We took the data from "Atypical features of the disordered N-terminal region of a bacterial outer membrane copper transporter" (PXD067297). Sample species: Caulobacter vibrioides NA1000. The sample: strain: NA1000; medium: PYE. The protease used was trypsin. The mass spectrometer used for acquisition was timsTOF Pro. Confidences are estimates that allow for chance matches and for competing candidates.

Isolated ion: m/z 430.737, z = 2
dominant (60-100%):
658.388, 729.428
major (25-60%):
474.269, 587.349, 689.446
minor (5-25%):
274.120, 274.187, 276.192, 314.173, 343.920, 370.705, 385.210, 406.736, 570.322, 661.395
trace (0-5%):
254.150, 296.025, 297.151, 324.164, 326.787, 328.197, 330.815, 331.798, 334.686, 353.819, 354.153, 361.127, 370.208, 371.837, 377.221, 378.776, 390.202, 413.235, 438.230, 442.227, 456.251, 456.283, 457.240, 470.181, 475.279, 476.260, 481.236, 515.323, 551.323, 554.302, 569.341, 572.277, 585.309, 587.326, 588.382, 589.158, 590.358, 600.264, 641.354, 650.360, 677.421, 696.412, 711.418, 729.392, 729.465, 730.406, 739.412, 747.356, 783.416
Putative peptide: MAALEAVR (confidence 99%)
Modified residues: none
Elemental formula: C36H65N11O11S
Bonds covered: 5 of 7
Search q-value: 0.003
Protein: Thioredoxin reductase (CCNA_02964, A0A0H3CAF0)
Residues: 303-310
Species: Caulobacter vibrioides
Measured neutral mass: 859.459 Da
Ions assigned:
b3	274.120
y2	274.187
internal ALE	314.173
y3-NH3	328.197
internal AALE	385.210
y4-H2O	456.251
y4-NH3	457.240
y4	474.269
y5-H2O	569.341
y5-NH3	570.322
y5	587.349
y6-NH3	641.354
y6	658.388
y7-H2O	711.418
y7	729.428